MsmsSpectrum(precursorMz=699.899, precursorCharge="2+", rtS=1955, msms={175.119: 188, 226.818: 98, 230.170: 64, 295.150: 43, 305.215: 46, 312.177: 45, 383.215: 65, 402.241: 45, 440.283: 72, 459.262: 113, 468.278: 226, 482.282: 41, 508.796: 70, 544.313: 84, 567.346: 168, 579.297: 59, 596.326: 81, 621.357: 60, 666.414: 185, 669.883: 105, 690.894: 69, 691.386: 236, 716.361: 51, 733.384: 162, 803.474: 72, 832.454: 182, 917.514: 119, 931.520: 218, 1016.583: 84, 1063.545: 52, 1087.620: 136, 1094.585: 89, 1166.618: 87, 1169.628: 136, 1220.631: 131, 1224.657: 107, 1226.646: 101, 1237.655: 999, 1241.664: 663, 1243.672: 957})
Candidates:
1. [+304.2071]-YVVHNVAHR (almost certain, 99%)
Mods: a TMTpro tag on the N-terminus | Elemental formula: C57[13C]7H100N18[15N]2O15 | Calculated monoisotopic mass: 1397.7853 Da | Bond coverage: 8 of 8 | Measured neutral mass: 1397.783 Da | Order not shown by the fragments: none
Peak annotations: 175.119 (y(1) +R), 312.177 (y(2) +H), 383.215 (y(3) +A), 482.282 (y(4) +V), 596.326 (y(5) +N), 733.384 (y(6) +H), 832.454 (y(7) +V), 931.520 (y(8) +V), 468.278 (b(1) +[+304.2071]-Y), 567.346 (b(2) +V), 666.414 (b(3) +V), 803.474 (b(4) +H), 402.241 (b(4)(2+)), 917.514 (b(5) +N), 459.262 (b(5)(2+)), 1016.583 (b(6) +V), 508.796 (b(6)(2+)), 1087.620 (b(7) +A), 544.313 (b(7)(2+)), 295.150 (y(2)-17), 579.297 (y(5)-17), 716.361 (y(6)-17), 440.283 (a(1)), 690.894 (parent-18(2+)), 691.386 (parent-17(2+)), 305.215 (cleaved tag)

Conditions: The proteins were cleaved with trypsin. Recorded on Orbitrap Fusion Lumos.